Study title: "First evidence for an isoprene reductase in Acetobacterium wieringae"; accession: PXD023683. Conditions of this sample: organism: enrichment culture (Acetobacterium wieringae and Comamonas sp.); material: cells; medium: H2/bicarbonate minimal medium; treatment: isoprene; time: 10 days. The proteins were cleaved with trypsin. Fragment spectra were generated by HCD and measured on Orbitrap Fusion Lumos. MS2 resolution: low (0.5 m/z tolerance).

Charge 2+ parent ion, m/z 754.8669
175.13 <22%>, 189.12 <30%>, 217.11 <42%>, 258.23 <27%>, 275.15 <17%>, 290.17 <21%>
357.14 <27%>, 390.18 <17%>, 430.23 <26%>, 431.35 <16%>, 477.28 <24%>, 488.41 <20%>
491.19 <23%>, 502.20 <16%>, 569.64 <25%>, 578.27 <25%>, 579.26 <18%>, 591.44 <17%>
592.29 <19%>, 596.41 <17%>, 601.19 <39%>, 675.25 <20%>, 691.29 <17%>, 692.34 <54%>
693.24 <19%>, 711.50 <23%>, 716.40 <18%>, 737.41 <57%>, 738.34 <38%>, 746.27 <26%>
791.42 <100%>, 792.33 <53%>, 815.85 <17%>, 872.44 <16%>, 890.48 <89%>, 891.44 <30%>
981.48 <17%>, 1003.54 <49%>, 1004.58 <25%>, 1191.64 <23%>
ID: SETGMLVVNTSDQK (confidence 0.99)
Calculated monoisotopic mass: 1507.7188 Da; Error: +0.3 ppm; Bond coverage: 11 of 13; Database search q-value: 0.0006
Identified fragments: 275.15 (y2); 390.18 (y3); 477.28 (y4); 578.27 (y5); 692.34 (y6); 791.42 (y7); 890.48 (y8); 1003.54 (y9); 502.20 (y9^2+); 1191.64 (y11); 596.41 (y11^2+); 711.50 (y13^2+); 217.11 (b2); 258.23 (y2-17); 675.25 (y6-17); 872.44 (y8-18); 357.14 (b4-18); 601.19 (b6-18); 189.12 (a2); 290.17 (a3); 693.24 (y6 13C); 792.33 (y7 13C); 891.44 (y8 13C); 1004.58 (y9 13C)